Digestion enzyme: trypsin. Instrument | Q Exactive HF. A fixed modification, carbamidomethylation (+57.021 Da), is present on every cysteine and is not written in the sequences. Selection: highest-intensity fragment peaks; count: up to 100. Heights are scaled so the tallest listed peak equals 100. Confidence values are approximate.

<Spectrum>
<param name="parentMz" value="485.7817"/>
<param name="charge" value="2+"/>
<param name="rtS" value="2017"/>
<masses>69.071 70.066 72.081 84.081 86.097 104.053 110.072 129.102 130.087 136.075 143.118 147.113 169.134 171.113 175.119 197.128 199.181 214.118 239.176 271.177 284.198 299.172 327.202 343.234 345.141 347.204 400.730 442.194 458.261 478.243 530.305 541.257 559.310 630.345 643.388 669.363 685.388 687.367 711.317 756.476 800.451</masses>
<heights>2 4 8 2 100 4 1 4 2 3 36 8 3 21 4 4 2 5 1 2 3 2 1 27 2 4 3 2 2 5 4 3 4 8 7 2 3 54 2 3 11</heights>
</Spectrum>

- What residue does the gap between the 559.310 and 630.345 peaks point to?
  A residue mass of 71.037, that of alanine (A), matches the observed gap of 71.035.

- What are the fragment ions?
  y1 +K 147.11
y3 +PV 343.23
y4 +D 458.26
y5 +T 559.31
y6 +A 630.35
y7 +G 687.37
y8 +I 800.45
y8^2+ 400.73
b2 +GL 171.11
b3 +I 284.20
y1-H2O 129.10
y1-NH3 130.09
a2 143.12
int. PV-CO 169.13
int. PV 197.13
int. GATD 345.14
P immonium 70.07
V immonium 72.08
K-NH3 immonium 84.08
L/I immonium 86.10

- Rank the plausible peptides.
  GLIGATDPVK
Match confidence: 0.99
Competing matches: -

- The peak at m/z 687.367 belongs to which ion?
  Ion y7 is the peak at m/z 687.367: the last 7 residues (GATDPVK), charge 1+.

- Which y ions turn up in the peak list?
  y1, y3, y4, y5, y6, y7 and y8.